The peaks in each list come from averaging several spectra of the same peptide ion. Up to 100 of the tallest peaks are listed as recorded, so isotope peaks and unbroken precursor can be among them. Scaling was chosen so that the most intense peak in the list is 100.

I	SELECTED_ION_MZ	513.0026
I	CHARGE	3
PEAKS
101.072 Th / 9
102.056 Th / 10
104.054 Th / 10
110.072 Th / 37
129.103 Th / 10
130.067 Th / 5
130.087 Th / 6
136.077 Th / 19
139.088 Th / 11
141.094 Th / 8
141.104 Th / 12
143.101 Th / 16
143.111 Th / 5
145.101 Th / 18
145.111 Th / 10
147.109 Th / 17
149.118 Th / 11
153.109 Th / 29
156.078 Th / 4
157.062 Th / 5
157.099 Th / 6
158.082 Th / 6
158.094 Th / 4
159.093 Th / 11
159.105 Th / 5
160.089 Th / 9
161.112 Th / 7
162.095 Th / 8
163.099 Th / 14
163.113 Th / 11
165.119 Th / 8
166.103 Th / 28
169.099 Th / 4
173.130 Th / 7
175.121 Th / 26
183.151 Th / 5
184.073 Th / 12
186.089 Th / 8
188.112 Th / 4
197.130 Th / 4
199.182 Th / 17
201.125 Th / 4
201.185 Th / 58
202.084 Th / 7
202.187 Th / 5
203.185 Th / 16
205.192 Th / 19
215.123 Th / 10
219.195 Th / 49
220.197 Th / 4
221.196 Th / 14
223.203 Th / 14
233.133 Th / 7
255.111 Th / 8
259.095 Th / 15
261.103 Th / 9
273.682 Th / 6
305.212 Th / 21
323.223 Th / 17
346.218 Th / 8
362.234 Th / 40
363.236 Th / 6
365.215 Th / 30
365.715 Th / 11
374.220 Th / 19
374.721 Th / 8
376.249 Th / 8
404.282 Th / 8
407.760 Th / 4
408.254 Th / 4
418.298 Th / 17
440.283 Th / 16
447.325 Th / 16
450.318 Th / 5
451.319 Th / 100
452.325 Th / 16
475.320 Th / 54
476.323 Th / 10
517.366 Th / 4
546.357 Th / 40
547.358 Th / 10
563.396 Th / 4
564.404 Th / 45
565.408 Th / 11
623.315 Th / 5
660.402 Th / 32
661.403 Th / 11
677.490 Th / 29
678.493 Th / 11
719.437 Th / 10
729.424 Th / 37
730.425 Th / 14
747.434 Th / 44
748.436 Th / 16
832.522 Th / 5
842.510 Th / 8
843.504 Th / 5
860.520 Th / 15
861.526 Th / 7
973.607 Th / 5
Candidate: (+304.21)-GIANSILIK(+304.21)
Match confidence: 99%
PTMs: an iTRAQ 8-plex tag on the N-terminus and an iTRAQ 8-plex tag on K9; Formula: C56[13C]14H125N17[15N]2O18; Calculated mass: 1535.9860 Da; Explained intensity: 41%; Residues whose order the peaks leave open: none
Explained peaks:
ion	m/z
y1	451.319
y2	564.404
y3	677.490
b1	362.234
b2	475.320
b3	546.357
b4	660.402
b5	747.434
b6	860.520
b7	973.607
b5-H2O	729.424
b6-H2O	842.510
a2	447.325
a5	719.437
a6	832.522
whole tag	305.212
b1 M+1	363.236
y1 M+1	452.325
b2 M+1	476.323
b3 M+1	547.358
y2 M+1	565.408
b4 M+1	661.403
y3 M+1	678.493
b5-H2O M+1	730.425
b5 M+1	748.436
b6-H2O M+1	843.504
b6 M+1	861.526

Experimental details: The analysed material came from Escherichia coli. Fragmentation | HCD.